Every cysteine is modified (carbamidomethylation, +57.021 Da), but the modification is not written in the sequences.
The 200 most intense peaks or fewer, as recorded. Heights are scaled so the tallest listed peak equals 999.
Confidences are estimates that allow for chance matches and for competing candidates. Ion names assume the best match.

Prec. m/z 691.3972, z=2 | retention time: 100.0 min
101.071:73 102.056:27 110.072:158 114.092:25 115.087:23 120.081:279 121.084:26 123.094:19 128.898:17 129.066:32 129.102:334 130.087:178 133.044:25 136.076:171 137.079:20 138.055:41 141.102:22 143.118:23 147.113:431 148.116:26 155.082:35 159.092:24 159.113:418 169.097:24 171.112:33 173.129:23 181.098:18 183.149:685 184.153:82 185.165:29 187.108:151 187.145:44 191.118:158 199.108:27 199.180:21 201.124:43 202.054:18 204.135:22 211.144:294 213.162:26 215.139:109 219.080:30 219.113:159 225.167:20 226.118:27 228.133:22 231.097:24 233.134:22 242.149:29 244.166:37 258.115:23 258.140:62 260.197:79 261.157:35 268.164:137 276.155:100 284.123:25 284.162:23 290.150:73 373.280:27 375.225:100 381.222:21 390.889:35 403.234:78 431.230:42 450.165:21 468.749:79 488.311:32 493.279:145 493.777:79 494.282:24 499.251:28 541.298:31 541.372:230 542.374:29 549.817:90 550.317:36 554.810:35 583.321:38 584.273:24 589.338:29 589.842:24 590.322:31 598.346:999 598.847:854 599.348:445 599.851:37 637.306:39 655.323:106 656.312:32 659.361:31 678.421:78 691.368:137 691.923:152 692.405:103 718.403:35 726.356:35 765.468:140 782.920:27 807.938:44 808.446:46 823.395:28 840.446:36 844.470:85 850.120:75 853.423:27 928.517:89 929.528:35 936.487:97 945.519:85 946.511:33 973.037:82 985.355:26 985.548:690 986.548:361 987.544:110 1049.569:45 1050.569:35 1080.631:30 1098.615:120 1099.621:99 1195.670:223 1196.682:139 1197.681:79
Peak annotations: 147.11: y1; 260.20: y2; 373.28: y3; 541.37: y5; 678.42: y6; 765.47: y7; 928.52: y8; 985.55: y9; 493.28: y9²⁺; 1098.62: y10; 549.82: y10²⁺; 1195.67: y11; 598.35: y11²⁺; 187.11: b2; 284.16: b3; 129.10: y1-H2O; 130.09: y1-NH3; 1080.63: y10-H2O; 541.30: y10-NH3²⁺; 589.34: y11-H2O²⁺; 169.10: b2-H2O; 823.40: b8-H2O; 159.11: a2; 143.12: IG-CO internal; 171.11: IG internal; 183.15: PI-CO internal; 211.14: PI internal; 268.16: PIG internal; 431.23: PIGY internal; 655.32: PIGYSH internal; 110.07: imm(H); 136.08: imm(Y); 137.08: imm(Y) iso1; 148.12: y1 iso1; 184.15: PI-CO internal iso1; 493.78: y9²⁺ iso1; 494.28: y9²⁺ iso2; 542.37: y5 iso1; 550.32: y10²⁺ iso1; 589.84: y11-H2O²⁺ iso1; 598.85: y11²⁺ iso1; 599.35: y11²⁺ iso2; 599.85: y11²⁺ iso3; 929.53: y8 iso1; 986.55: y9 iso1; 987.54: y9 iso2; 1099.62: y10 iso1; 1196.68: y11 iso1; 1197.68: y11 iso2
Candidate peptides:
* SVPIGYSHPALLK, probability 0.99
Modified residues: none
Formula: C65H104N16O17
Calculated monoisotopic mass: 1380.7765 Da
Error: +2.4 ppm
Matched intensity: 70%
Taxon: Homo sapiens
Residues the ladder does not order: S1-V2, P9-A10

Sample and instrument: Origin (species): Homo sapiens. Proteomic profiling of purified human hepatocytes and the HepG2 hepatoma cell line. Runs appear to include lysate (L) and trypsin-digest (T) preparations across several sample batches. Conditions of this sample: method: Q Exactive, LC-MS/MS. For these spectra the fragmentation method was HCD.